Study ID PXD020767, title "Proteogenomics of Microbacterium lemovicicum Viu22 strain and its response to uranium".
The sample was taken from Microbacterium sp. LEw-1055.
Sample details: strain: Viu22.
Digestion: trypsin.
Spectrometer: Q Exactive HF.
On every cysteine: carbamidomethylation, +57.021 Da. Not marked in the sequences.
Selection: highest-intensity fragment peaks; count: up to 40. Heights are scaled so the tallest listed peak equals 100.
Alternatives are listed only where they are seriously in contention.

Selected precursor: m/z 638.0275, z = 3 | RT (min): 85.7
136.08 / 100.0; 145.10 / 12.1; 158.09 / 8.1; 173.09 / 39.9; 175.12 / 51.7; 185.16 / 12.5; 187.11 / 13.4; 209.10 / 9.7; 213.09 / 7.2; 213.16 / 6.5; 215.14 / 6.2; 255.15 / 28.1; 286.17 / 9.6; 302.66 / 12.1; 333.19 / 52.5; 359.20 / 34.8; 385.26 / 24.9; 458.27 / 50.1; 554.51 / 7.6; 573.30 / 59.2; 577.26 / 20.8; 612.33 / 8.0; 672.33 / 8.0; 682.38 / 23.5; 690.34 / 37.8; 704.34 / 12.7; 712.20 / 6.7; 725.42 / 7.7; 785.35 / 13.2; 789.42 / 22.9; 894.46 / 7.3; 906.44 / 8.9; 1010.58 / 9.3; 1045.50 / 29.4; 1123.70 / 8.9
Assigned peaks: 175.12 y1 | 333.19 y3 | 577.26 y5 | 690.34 y6 | 789.42 y7 | 173.09 b2 | 286.17 b3 | 1010.58 b10 | 158.09 y1-17 | 672.33 y6-18 | 725.42 b7-18 | 145.10 a2
Possible peptides: {"TALITKDPAVLVLEDGTR": "probable"}
Elemental formula: C84H146N22O28
Theoretical neutral mass: 1911.0677 Da
Intensity explained: 36%
Bonds covered: 8 of 17